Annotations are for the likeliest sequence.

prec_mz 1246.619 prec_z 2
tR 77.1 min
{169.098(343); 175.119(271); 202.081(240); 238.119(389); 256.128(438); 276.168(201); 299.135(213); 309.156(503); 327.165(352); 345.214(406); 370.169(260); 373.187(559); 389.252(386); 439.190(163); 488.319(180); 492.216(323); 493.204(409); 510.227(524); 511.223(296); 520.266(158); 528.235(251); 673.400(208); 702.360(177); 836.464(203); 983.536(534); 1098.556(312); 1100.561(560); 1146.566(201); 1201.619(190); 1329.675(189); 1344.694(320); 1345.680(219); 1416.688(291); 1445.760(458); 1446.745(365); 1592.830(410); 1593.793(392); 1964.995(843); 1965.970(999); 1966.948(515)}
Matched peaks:
ion	m/z
y1	175.119
y2	276.168
y3	389.252
y4	488.319
y6	673.400
y7	836.464
y8	983.536
y9	1098.556
y11	1344.694
y12	1445.760
y13	1592.830
y16	1964.995
b2	202.081
b3	299.135
b4	370.169
b6	528.235
b5-H2O	439.190
b6-H2O	510.227
b6-NH3	511.223
int. PA	169.098
int. SPA-H2O	238.119
int. SPA	256.128
int. PASA	327.165
int. PFQ	373.187
Best match: NSPASAPFQFTVFDFYNAVLTR
Assignment confidence: very high
Mods: none
Monoisotopic mass: 2491.2172 Da
Share of listed intensity explained: 59%
Backbone bonds with an ion: 15 of 21
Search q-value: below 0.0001
Measured neutral mass: 2491.223 Da

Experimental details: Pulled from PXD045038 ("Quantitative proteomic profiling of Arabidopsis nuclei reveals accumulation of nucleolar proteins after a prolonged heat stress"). The sample was obtained from Arabidopsis thaliana. Digest: trypsin. The instrument in this experiment was Q Exactive Plus.